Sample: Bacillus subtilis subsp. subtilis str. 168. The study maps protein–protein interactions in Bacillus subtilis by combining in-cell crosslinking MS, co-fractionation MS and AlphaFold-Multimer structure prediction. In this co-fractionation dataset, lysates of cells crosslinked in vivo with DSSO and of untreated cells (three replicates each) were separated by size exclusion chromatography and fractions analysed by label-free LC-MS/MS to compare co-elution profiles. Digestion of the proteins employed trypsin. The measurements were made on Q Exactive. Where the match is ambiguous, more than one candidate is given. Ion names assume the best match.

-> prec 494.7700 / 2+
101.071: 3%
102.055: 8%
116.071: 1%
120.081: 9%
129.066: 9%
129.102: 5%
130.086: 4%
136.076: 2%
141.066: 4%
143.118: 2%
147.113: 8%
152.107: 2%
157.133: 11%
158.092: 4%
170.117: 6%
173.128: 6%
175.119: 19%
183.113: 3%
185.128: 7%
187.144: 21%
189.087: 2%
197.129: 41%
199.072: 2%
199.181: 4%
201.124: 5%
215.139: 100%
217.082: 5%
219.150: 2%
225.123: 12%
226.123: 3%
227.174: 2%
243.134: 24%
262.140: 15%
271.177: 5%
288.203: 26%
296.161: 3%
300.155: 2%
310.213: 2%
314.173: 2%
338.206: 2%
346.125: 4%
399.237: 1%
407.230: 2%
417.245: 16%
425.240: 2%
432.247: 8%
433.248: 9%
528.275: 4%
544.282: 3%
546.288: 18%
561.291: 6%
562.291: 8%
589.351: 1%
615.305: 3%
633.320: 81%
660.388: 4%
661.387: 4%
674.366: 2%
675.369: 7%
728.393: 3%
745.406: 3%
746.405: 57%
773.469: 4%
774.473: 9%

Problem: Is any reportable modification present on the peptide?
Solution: No.

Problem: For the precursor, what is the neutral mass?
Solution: 987.525 Da, obtained as 2 × (m/z − 1.00728).

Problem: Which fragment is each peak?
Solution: a1 at 102.055, y1-NH3 at 158.092, internal LS-CO at 173.128, y1 at 175.119, internal LS-H2O at 183.113, internal SE-CO at 189.087, internal SE-H2O at 199.072, internal LL-CO at 199.181, internal LS at 201.124, a2 at 215.139, internal SE at 217.082, b2-H2O at 225.123, internal LL at 227.174, b2 at 243.134, y2-NH3 at 271.177, y2 at 288.203, b3-H2O at 338.206, internal SEE at 346.125, y3-H2O at 399.237, y3 at 417.245, b4-H2O at 425.240, y4-H2O at 528.275, y4 at 546.288, y5-H2O at 615.305, y5 at 633.320, y6-H2O at 728.393, y6 at 746.405

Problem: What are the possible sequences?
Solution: {"ELLSEELR": "almost certain, 99%"}

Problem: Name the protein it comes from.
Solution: ATP-dependent helicase/nuclease subunit A (addA, P23478), residues 858 to 865.

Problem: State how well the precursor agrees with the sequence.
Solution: The calculated m/z comes out at 494.7691, for an error of +1.8 ppm.

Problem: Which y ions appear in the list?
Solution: y1, y2, y3, y4, y5 and y6.

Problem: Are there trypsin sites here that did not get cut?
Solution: Zero missed sites.